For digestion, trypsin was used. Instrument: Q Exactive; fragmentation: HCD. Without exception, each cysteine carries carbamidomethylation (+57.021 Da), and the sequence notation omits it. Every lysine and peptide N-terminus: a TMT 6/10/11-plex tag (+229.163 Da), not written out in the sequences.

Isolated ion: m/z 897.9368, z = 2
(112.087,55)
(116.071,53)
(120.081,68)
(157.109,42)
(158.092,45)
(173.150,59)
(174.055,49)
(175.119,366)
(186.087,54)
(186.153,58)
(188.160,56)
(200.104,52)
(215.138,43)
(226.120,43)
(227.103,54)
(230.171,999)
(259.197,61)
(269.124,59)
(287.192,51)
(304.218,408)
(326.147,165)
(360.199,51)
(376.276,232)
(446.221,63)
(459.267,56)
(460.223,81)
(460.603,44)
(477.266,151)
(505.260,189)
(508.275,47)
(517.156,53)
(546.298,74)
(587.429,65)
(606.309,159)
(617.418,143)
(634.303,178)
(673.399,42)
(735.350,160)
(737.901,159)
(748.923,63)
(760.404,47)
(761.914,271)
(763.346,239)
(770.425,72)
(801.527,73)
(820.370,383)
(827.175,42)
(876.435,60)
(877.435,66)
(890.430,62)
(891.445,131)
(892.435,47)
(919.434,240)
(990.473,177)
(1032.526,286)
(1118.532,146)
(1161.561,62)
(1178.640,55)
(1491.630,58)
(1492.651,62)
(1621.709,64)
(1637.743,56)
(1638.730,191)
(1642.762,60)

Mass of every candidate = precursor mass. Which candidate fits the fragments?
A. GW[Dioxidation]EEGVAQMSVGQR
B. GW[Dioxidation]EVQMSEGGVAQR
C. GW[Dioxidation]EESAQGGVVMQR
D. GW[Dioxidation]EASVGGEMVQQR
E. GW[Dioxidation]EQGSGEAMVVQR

The answer is A, GW[Dioxidation]EEGVAQMSVGQR.

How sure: 0.90
Peak labels: 112.087: Imm-R-17; 157.109: y1-18; 158.092: y1-17; 175.119: y1; 230.171: whole tag; 259.197: a1; 287.192: b1; 360.199: y3; 459.267: y4; 477.266: a2; 505.260: b2; 546.298: y5; 606.309: a3; 634.303: b3; 735.350: a4; 763.346: b4; 820.370: b5; 876.435: y8; 877.435: y8 iso1; 891.445: a6; 919.434: b6; 990.473: b7; 1032.526: y10; 1118.532: b8; 1161.561: y11